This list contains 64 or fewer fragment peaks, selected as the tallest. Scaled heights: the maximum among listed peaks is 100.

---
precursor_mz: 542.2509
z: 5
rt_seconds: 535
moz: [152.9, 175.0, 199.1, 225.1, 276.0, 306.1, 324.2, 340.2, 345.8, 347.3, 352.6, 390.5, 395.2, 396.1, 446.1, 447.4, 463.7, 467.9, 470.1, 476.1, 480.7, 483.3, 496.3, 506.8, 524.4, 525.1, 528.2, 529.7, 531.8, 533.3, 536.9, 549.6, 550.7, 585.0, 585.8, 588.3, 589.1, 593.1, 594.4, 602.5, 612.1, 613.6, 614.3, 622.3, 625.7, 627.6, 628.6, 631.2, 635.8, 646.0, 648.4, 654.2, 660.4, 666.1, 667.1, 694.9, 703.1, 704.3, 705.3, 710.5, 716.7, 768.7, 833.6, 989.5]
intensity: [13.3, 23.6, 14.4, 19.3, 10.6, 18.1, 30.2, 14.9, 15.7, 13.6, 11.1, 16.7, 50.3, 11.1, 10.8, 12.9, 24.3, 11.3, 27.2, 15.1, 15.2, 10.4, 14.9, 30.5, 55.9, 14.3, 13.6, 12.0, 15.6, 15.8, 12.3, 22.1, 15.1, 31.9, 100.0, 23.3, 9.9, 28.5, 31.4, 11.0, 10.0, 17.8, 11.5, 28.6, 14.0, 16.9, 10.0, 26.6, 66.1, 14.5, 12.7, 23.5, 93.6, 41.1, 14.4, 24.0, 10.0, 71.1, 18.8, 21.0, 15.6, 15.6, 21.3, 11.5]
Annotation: 175.0 y1 +R, 340.2 y5²⁺, 536.9 y8²⁺ +QQH, 635.8 y10²⁺ +TP, 704.3 y11²⁺ +H, 833.6 y13²⁺ +EE, 594.4 y14³⁺ +D, 666.1 y16³⁺ +NT, 225.1 b2 +HS, 324.2 b3 +V, 395.2 b4 +A, 710.5 b13-H2O²⁺, 496.3 a5, 306.1 b6²⁺ or b3-H2O, 585.8 y9²⁺ or b11²⁺, 396.1 b4 iso1
Peptide matches:
1) HSVAESTNTDEEHTPQQHNPHRR, high
Formula: C109H167N41O41; Error: -2.3 ppm; Bonds covered: 11 of 22; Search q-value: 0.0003; Measured neutral mass: 2706.218 Da

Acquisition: Species listed for the study: Drosophila melanogaster and Homo sapiens. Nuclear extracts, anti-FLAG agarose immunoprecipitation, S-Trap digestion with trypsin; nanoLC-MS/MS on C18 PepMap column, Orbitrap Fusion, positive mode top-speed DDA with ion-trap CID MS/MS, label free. The sample: strain: S2. The digesting enzyme was trypsin. The instrument in this experiment was Orbitrap Fusion. Low-resolution MS/MS; allow 0.5 m/z on fragment masses.